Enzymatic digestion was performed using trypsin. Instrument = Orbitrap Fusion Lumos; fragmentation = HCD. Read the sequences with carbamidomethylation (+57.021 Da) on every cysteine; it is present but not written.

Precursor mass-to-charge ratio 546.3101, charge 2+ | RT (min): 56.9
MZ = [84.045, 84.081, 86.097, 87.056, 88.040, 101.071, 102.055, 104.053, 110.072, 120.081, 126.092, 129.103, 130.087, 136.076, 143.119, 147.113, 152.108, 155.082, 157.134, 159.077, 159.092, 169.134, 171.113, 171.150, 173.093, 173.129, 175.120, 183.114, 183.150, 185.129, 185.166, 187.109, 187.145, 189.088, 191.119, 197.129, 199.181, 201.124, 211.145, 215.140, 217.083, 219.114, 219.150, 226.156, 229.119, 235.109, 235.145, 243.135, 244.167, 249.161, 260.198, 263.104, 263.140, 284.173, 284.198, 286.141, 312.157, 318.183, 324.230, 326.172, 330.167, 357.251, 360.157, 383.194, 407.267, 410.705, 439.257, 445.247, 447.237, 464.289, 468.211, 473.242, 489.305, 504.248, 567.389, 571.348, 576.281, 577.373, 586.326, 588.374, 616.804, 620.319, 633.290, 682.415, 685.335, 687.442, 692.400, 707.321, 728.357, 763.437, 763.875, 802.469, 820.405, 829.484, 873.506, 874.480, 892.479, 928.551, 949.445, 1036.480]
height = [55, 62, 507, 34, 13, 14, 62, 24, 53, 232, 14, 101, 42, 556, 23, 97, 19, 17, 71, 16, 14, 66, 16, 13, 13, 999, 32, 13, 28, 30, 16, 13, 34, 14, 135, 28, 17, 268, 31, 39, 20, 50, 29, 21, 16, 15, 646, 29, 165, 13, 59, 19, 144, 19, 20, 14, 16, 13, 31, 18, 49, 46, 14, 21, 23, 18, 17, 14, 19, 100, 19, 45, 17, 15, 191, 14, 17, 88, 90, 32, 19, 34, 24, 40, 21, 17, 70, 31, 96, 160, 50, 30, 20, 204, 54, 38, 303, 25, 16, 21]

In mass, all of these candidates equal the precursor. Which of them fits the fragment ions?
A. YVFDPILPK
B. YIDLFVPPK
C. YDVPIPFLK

(A)
Looking at matched b and y ions, we get 9 for A, 3 for B and 4 for C.

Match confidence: confident
Identified fragments: y1 147.113; y2 244.167; y3 357.251; y5 567.389; y5^2 284.198; y6 682.415; y7 829.484; y8 928.551; b2 263.140; y1-H2O 129.103; y1-NH3 130.087; y2-H2O 226.156; a2 235.145; int(PIL) 324.230; int(DPI) 326.172; int(FDP) 360.157; int(DPIL) 439.257; int(FDPI) 473.242; imm. K-NH3 84.081; imm. L/I 86.097; imm. D 88.040; imm. F 120.081; imm. Y 136.076
Probable co-eluting peptide: LGYHVDYTPVSELMEYHK (4+, m/z 546.01): b2 171.113; y2 284.173; y3 447.237; y4 576.281; b6 685.335; y5 707.321; y6 820.405; b8 949.445; y8 1036.480